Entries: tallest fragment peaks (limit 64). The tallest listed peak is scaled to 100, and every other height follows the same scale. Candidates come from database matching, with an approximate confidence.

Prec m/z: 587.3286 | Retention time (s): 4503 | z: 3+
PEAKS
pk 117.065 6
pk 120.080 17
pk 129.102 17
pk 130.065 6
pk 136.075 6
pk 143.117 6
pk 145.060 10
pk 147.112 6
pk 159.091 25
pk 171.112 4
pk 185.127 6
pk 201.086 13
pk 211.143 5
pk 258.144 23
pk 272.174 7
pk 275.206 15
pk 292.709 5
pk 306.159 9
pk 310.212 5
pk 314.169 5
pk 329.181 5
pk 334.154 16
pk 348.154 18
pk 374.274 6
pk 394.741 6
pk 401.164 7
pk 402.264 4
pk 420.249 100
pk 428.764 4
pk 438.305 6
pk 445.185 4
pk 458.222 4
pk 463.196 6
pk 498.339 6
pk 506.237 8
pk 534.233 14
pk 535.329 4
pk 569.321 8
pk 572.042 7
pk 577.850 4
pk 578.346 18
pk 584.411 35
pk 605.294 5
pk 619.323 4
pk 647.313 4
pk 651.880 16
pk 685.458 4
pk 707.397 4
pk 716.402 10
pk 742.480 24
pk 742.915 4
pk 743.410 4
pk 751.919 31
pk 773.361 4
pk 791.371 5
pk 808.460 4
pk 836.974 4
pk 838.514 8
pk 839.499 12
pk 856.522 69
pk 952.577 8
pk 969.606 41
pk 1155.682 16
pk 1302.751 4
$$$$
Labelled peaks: {"a2": 117.065, "imm. F": 120.080, "y1-H2O": 129.102, "GI-CO internal": 143.117, "b2": 145.060, "y1": 147.112, "imm. W": 159.091, "GI internal": 171.112, "IA internal": 185.127, "AE internal": 201.086, "PL internal": 211.143, "b3": 258.144, "y2": 275.206, "y5(2+)": 292.709, "FW-CO internal": 306.159, "PLV internal": 310.212, "IAE internal": 314.169, "b4": 329.181, "FW internal": 334.154, "AEF internal": 348.154, "y3": 374.274, "y8-NH3(2+)": 420.249, "y8(2+)": 428.764, "PLVK internal": 438.305, "EFW-H2O internal": 445.185, "b5": 458.222, "EFW internal": 463.196, "AEFW internal": 534.233, "y10(2+)": 578.346, "y5": 584.411, "b6": 605.294, "y11(2+)": 651.880, "y6": 685.458, "y12-H2O(2+)": 707.397, "y12(2+)": 716.402, "y7": 742.480, "y13-H2O(2+)": 742.915, "y13-NH3(2+)": 743.410, "y13(2+)": 751.919, "b7-H2O": 773.361, "b7": 791.371, "y14(2+)": 808.460, "y15(2+)": 836.974, "y8-H2O": 838.514, "y8-NH3": 839.499, "y8": 856.522, "y9-NH3": 952.577, "y9": 969.606, "y10": 1155.682, "y11": 1302.751}
Suggested sequence: SGIAEFWINGTPLVKK
How sure: 99%
Other candidates: none in contention
Calculated mass: 1758.9669 Da | Precursor error: -1.6 ppm | Intensity explained: 89% | Protein match: Serum amyloid P-component (APCS, P02743) | Protein positions: 121-136 | Taxon: Homo sapiens | Precursor neutral mass: 1758.964 Da | Order not fixed by the main ion series: P12-L13

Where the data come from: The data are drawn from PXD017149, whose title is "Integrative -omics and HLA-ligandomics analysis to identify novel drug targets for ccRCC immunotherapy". The sample is from Homo sapiens. Sample conditions: material: tumor tissue; clinical group: clear cell renal cell carcinoma; extract: HLA class II peptides (Tü39 and L243 immunoprecipitation). The experiment did not involve protease digestion of the sample. Instrument and fragmentation method: LTQ Orbitrap, HCD.